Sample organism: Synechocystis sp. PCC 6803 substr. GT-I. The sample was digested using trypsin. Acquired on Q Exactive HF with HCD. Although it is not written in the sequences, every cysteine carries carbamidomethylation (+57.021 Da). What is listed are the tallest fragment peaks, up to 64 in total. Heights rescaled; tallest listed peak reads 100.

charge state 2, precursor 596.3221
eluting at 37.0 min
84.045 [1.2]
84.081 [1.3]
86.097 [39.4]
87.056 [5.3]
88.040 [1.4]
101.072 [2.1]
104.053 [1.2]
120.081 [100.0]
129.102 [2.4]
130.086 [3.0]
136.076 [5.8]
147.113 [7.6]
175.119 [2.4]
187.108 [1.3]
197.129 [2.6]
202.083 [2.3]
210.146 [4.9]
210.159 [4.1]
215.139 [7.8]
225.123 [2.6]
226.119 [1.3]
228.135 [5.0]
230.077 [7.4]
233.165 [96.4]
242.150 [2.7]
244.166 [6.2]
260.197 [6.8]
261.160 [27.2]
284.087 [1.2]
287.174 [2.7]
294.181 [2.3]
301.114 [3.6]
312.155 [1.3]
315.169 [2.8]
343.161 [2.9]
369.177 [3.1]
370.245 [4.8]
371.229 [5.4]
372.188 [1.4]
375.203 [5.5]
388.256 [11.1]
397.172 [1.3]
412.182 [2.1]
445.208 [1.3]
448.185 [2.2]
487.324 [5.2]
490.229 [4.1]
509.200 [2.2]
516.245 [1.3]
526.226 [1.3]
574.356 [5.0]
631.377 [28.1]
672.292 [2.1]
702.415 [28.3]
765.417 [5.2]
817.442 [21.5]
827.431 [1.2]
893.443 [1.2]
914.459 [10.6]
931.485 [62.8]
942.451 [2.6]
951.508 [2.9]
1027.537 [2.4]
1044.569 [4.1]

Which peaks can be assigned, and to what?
{"y1": 147.113, "y2": 260.197, "y3": 388.256, "y4": 487.324, "y5": 574.356, "y6": 631.377, "y7": 702.415, "y8": 817.442, "y9": 931.485, "y10": 1044.569, "b2": 261.160, "b3": 375.203, "b4": 490.229, "y1-H2O": 129.102, "y1-NH3": 130.086, "y3-H2O": 370.245, "y3-NH3": 371.229, "y9-NH3": 914.459, "a2": 233.165, "int SV": 187.108, "int ND-CO": 202.083, "int LN": 228.135, "int ND": 230.077, "int QL": 242.150, "int NDA": 301.114, "int SVQ": 315.169, "int LND": 343.161, "int GSVQ": 372.188, "Q-NH3 immonium": 84.045, "K-NH3 immonium": 84.081, "L/I immonium": 86.097, "N immonium": 87.056, "D immonium": 88.040, "Q immonium": 101.072, "F immonium": 120.081}

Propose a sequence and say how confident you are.
  FLNDAGSVQLK 99%